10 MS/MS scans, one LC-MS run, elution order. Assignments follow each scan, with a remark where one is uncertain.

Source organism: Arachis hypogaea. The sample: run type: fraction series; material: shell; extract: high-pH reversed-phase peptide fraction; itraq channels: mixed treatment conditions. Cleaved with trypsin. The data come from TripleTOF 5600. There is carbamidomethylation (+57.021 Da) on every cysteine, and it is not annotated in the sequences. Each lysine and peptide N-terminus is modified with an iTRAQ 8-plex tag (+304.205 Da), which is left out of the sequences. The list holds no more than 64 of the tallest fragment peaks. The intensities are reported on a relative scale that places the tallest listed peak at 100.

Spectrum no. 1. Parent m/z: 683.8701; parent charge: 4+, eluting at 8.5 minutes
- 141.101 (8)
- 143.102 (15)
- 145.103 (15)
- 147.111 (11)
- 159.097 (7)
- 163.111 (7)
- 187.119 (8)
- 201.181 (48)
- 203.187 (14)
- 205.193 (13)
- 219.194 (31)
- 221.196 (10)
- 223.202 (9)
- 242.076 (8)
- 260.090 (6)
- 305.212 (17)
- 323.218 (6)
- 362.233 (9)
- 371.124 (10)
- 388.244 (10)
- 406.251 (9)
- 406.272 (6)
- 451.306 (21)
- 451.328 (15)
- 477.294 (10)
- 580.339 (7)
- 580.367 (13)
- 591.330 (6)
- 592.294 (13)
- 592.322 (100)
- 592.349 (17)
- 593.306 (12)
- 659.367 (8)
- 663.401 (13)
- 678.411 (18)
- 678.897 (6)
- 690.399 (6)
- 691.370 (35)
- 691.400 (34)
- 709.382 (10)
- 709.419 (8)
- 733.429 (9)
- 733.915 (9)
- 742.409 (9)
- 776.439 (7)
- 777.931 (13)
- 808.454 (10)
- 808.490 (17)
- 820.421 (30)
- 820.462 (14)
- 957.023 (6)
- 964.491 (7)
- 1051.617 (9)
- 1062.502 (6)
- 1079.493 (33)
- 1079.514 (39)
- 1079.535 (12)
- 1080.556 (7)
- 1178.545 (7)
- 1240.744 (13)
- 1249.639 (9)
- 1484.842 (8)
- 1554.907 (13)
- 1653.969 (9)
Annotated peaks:
mz,ion
580.367,y2
678.411,y6^2+
1554.907,y8
1653.969,y9
957.023,y12^2+
477.294,b2
592.322,b3
691.400,b4
820.421,b5
964.491,b7
1079.514,b8
1249.639,b10
733.429,y7-H2O^2+
733.915,y7-NH3^2+
663.401,a4
242.076,int(GSD-H2O)
260.090,int(GSD)
305.212,tag ion
Candidate: TADVEGSDVAQN[Deamidated]KVEEK [85%]; alternatively TADVEGSDVAQ[Deamidated]NKVEEK [5%]
Too few site-determining ions to place the modification firmly.
Chemical formula: C95[13C]21H194N29[15N]3O42

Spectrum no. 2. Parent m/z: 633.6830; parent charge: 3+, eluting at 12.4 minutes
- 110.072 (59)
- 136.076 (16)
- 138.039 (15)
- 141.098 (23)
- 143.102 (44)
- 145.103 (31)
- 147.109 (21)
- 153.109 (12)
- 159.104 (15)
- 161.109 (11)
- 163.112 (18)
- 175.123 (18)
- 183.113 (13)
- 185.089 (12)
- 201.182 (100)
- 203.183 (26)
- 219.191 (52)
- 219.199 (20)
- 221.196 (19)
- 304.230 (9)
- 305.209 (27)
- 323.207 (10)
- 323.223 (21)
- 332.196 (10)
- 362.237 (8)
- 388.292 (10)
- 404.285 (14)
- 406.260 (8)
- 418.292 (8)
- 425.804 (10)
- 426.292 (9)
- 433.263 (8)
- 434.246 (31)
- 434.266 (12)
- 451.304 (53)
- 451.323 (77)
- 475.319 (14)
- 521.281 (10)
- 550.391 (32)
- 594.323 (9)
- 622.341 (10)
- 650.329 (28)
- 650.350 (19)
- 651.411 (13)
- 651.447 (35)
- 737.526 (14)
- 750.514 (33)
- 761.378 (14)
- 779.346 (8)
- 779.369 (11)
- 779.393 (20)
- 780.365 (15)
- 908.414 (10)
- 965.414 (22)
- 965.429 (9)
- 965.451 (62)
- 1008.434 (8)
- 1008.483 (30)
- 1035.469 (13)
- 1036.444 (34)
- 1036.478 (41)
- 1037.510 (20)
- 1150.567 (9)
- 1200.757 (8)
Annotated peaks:
mz,ion
451.323,y1
550.391,y2
651.447,y3
750.514,y4
521.281,b2
650.329,b3
779.369,b4
908.414,b5
965.429,b6
1036.478,b7
406.260,a1
622.341,a3
1008.483,a7
Candidate: ESEEEGAIVTVK [99%]
Chemical formula: C68[13C]14H139N19[15N]2O29

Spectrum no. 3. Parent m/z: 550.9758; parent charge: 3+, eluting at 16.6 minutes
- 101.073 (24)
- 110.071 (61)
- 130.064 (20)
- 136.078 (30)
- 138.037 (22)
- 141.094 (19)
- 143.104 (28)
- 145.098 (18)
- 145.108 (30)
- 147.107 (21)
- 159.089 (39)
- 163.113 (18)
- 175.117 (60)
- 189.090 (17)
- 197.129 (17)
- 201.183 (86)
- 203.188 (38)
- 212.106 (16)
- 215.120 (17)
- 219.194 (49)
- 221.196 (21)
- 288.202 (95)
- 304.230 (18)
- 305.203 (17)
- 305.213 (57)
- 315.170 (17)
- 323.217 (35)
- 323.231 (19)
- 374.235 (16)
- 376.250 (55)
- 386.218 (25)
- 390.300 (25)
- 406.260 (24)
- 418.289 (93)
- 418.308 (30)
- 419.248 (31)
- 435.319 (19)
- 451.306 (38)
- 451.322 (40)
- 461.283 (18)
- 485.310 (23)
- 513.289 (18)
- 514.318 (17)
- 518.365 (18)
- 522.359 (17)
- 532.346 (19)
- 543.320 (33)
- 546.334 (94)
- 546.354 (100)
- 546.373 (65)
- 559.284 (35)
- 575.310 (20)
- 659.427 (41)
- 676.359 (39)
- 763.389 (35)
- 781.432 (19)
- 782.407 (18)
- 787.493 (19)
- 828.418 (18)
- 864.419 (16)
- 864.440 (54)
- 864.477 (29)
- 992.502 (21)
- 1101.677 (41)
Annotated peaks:
mz,ion
175.117,y1
288.202,y2
575.310,y5
676.359,y6
763.389,y7
864.440,y8
992.502,y9
418.289,b1
546.354,b2
659.427,b3
787.493,b4
390.300,a1
518.365,a2
305.213,tag ion
Candidate: LQIQTSTATDLR [99%]
Chemical formula: C63[13C]7H123N20[15N]O24

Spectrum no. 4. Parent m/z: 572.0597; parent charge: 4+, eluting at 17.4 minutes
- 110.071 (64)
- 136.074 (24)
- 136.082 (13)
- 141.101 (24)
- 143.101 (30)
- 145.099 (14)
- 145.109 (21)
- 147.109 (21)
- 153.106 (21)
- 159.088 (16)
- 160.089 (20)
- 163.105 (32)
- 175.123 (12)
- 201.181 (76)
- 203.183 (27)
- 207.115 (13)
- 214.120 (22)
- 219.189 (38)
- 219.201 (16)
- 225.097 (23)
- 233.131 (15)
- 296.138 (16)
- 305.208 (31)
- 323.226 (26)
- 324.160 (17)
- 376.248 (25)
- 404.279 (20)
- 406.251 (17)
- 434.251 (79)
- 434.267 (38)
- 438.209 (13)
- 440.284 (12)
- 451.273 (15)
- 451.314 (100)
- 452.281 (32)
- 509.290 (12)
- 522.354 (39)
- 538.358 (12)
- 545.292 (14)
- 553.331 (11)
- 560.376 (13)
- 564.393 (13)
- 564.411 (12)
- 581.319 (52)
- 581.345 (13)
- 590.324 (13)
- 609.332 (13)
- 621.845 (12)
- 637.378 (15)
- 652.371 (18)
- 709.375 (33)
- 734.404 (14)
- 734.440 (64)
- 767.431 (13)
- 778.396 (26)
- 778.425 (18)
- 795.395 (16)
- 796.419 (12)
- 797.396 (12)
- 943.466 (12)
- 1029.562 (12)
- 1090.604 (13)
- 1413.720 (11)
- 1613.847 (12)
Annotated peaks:
mz,ion
451.314,y1
522.354,y2
637.378,y3
734.440,y4
1029.562,y7
621.845,y9^2+
434.251,b1
581.319,b2
652.371,b3
709.375,b4
796.419,b5
943.466,b6
778.396,b5-H2O
553.331,a2
438.209,int(NVSH)
110.071,imm(H)
Candidate: EFAGSFVNVSHAPN[Deamidated]AK selected as M+1 [85%]
Chemical formula: C89[13C]14H158N26[15N]2O30

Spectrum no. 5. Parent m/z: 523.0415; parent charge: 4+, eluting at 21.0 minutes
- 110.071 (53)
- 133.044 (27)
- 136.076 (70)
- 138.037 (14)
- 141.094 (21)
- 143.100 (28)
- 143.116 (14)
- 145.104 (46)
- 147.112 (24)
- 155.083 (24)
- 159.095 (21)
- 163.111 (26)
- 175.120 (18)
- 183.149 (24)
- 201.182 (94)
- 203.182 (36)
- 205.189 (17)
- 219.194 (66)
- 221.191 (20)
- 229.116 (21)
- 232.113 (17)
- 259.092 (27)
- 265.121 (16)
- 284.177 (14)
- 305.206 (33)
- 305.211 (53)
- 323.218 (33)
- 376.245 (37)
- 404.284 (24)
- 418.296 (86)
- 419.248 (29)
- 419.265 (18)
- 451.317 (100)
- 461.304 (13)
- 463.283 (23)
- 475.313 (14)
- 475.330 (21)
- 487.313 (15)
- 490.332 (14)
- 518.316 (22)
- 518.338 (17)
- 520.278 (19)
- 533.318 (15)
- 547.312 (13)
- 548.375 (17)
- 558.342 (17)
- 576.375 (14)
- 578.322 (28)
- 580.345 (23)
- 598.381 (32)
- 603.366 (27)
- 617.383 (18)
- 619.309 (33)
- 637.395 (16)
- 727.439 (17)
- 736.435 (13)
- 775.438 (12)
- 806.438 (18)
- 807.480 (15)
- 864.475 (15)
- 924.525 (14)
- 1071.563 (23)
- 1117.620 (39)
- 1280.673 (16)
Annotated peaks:
mz,ion
451.317,y1
807.480,y5
376.245,b1
463.283,b2
576.375,b3
924.525,b6
1071.563,b7
548.375,a3
136.076,imm(Y)
305.211,tag ion
Candidate: ASIYNAM[Oxidation]PLAGVEK selected as M+1 [85%]; alternatively ASIYN[Deamidated]AM[Oxidation]PLAGVEK [5%]; alternatively ASIYNAMP[Oxidation]LAGVEK selected as M+1 [5%]
Chemical formula: C79[13C]14H154N22[15N]2O27S
Protein's organism: Arachis hypogaea

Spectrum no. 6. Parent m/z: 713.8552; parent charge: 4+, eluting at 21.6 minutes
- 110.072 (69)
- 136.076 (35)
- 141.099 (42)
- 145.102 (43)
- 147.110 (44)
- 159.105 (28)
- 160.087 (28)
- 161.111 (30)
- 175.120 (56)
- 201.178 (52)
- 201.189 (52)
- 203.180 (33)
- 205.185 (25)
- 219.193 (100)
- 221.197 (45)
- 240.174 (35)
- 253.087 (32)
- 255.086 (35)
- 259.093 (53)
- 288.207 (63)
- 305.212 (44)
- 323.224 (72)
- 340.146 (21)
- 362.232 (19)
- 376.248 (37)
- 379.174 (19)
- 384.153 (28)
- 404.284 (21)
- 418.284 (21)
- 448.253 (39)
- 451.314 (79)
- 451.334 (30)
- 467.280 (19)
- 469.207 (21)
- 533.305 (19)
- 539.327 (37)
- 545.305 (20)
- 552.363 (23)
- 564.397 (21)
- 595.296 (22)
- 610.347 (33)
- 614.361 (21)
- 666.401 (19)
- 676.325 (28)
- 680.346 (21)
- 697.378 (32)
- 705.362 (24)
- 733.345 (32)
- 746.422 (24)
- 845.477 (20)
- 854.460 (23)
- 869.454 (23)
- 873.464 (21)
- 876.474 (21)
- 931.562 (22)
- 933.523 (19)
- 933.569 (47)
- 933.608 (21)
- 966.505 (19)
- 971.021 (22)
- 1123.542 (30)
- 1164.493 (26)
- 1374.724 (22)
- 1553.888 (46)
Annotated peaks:
mz,ion
451.314,y1
552.363,y2
448.253,y7^2+
869.454,y16^2+
362.232,b1
533.305,b4
110.072,imm(H)
305.212,tag ion
Candidate: GGGGGGAGSDHQSDASPVSAAAGSGTK selected as M+1 [40%]; alternatively WFPFLTNRACCEACGNLK [5%]
The evidence is split between these peptides.

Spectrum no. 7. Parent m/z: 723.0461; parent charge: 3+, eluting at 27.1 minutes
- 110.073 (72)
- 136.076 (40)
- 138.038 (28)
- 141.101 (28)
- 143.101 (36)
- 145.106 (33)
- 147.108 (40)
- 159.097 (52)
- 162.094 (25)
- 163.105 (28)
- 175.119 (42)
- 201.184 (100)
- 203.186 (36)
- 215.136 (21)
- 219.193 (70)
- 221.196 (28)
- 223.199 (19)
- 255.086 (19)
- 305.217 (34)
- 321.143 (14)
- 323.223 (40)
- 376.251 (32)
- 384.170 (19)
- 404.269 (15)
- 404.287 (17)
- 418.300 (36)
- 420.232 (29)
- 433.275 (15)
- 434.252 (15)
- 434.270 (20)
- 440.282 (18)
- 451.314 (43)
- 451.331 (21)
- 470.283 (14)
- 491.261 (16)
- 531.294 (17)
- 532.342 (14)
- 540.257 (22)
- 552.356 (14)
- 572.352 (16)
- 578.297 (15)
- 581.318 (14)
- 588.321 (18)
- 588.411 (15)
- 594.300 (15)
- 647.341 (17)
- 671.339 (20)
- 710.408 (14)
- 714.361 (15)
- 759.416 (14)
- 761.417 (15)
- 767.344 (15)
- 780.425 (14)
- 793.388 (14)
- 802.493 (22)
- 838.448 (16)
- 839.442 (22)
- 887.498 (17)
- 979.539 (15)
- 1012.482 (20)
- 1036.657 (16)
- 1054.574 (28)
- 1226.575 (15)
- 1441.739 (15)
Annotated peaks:
mz,ion
175.119,y1
1012.482,y8
1226.575,y10
418.300,b1
588.411,b3
802.493,b5
470.283,b6^2+
1054.574,b7
110.073,imm(H)
Candidate: LGIVDHDVVELNNMHR selected as M+2 [40%]

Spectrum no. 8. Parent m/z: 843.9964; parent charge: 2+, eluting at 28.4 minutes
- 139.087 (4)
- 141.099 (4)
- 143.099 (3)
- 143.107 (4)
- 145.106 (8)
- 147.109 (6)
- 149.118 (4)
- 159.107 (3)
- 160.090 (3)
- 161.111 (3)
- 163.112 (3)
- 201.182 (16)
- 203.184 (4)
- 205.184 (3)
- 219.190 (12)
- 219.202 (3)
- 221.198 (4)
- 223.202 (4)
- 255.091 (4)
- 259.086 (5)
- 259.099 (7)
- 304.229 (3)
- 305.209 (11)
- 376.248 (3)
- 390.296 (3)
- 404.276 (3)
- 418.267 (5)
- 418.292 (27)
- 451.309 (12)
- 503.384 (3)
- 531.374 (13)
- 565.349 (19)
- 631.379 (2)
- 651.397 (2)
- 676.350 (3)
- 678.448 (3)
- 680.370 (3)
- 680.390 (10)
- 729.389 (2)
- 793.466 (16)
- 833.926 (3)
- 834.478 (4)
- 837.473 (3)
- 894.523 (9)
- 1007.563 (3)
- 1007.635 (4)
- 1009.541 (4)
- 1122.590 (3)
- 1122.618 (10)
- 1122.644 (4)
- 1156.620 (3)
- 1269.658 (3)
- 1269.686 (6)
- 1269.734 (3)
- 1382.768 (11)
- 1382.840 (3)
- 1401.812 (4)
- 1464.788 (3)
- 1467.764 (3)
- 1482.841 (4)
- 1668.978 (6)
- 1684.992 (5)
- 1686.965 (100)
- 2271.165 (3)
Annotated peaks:
mz,ion
680.390,y3
1009.541,y6
1156.620,y7
1269.686,y8
418.292,b1
531.374,b2
678.448,b3
793.466,b4
894.523,b5
1122.644,b7
390.296,a1
503.384,a2
Candidate: ILFDTIN[Deamidated]NK [99%]
Chemical formula: C63[13C]14H127N17[15N]2O22

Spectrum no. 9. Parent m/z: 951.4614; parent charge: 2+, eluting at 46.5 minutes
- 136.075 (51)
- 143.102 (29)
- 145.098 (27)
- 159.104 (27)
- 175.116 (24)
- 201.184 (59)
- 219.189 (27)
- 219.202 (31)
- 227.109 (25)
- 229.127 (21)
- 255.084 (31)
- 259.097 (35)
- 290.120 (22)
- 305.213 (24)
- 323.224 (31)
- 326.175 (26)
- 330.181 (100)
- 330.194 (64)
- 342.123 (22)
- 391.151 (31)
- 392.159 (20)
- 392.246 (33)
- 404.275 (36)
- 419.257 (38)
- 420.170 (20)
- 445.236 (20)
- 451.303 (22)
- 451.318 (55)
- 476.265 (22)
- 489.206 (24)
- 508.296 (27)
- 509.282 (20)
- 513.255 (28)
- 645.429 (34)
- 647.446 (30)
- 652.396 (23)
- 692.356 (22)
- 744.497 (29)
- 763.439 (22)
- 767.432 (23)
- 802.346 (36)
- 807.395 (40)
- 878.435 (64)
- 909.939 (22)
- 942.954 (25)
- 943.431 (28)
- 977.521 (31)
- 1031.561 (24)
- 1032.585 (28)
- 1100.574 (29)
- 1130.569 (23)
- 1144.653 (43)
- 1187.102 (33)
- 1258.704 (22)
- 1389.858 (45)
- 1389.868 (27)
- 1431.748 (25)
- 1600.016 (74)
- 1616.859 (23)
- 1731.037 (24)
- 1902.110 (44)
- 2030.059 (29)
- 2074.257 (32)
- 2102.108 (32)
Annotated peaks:
mz,ion
175.116,y1
476.265,y4
802.346,y8
392.246,b1
652.396,b3
767.432,b4
1100.574,b7
942.954,prec-NH3^2+
305.213,tag ion
Candidate: SIFDAFDGDGD[Dehydrated]GMLR [20%]; alternatively SIFDAFDGD[Dehydrated]GDGMLR [20%]
Too few site-determining ions to place the modification firmly.

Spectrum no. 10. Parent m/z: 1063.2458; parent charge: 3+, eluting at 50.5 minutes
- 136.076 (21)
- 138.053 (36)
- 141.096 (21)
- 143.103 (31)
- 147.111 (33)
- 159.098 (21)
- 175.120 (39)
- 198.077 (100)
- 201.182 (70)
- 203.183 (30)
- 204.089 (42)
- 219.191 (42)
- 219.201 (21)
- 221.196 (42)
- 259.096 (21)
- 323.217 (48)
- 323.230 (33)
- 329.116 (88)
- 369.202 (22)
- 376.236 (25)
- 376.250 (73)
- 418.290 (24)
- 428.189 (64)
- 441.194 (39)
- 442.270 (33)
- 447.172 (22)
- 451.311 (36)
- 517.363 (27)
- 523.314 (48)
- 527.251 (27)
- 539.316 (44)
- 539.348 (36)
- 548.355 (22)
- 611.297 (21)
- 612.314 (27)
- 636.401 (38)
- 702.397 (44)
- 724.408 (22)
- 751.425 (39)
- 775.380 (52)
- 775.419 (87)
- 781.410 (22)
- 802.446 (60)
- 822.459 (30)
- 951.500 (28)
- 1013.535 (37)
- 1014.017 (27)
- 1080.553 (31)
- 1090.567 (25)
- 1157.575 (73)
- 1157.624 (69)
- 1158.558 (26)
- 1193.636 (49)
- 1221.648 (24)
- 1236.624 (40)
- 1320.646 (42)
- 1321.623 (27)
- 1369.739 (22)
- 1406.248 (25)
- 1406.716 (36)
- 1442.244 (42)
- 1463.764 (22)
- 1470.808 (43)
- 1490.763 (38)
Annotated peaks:
mz,ion
451.311,y1
802.446,y4
1013.535,y6
1406.248,y22^2+
376.250,b1
523.314,b2
636.401,b3
751.425,b4
822.459,b5
951.500,b6
1080.553,b7
1236.624,b20^2+
136.076,imm(Y)
Candidate: AFIDAEEATELLEPLRAPNSYTK selected as M+1 [75%]; alternatively AFIDAEEATELLEPLRAPN[Deamidated]SYTK [5%]
A deamidated peptide is hard to tell from a heavier isotope of the unmodified one.